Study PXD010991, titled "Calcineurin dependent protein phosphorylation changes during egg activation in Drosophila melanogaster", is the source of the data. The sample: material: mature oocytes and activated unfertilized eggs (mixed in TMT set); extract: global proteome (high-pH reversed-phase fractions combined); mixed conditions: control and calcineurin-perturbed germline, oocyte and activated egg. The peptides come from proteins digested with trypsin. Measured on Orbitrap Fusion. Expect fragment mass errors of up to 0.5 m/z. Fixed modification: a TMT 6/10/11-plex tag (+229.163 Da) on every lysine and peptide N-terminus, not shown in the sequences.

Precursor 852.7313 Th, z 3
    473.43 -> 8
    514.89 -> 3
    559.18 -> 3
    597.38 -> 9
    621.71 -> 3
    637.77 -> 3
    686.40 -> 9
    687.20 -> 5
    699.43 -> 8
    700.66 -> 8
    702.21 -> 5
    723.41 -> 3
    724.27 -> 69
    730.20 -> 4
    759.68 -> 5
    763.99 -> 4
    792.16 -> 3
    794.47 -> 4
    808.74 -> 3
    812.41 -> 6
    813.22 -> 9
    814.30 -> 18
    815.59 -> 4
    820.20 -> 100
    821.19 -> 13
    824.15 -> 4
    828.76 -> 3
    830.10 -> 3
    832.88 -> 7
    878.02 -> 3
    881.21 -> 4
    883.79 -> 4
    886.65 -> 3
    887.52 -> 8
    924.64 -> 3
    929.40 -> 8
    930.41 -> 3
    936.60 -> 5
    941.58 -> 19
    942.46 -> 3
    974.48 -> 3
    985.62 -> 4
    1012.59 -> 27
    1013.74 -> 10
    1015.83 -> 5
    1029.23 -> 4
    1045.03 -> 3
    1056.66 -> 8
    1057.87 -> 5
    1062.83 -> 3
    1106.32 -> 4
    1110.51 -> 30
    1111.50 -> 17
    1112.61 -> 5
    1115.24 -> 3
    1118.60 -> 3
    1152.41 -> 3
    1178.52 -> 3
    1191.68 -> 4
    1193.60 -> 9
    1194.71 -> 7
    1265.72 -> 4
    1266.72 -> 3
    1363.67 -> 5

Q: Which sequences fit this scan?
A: {"GLGGGDGS(ph)AEPGVHDQNPEGLQR": 0.99}

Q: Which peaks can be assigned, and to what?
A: [(820.20, "precursor-H3PO4+++"), (724.27, "y13++"), (1110.51, "b10+"), (1012.59, "b10-H3PO4+"), (941.58, "y8+"), (1111.50, "b10+ M+1"), (1013.74, "b10-H3PO4+ M+1"), (597.38, "y10++"), (1193.60, "y10+"), (686.40, "b6+"), (699.43, "y6+"), (1056.66, "y9+"), (473.43, "y4+"), (1194.71, "y10+ M+1"), (812.41, "b8-H3PO4+"), (1363.67, "b13+"), (1265.72, "b13-H3PO4+"), (1191.68, "b22++"), (1266.72, "b13-H3PO4+ M+1"), (942.46, "y8+ M+1")]

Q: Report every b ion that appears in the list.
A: b6, b10, b13 and b22.

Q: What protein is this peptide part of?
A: Y-box protein (yps, O46173), residues 243 to 265.